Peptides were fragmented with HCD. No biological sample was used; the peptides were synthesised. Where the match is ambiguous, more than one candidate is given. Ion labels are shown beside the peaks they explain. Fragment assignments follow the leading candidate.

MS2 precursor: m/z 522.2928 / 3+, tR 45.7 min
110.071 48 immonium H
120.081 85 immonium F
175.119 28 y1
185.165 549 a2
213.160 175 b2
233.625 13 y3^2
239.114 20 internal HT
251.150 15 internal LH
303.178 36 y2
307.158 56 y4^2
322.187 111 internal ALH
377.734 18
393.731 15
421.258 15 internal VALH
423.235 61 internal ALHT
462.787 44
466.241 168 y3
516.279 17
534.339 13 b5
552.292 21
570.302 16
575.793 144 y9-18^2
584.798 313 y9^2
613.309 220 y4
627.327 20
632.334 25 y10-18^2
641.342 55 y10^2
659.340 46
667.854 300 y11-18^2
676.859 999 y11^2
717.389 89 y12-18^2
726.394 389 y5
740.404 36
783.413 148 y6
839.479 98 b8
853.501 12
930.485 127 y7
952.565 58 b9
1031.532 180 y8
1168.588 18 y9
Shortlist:
1) LVALHTFGLFYQR: 0.99
Mods: none | Chemical formula: C76H113N19O17 | Calculated mass: 1563.8562 Da | Intensity explained: 95% | Order not shown by the fragments: L1-V2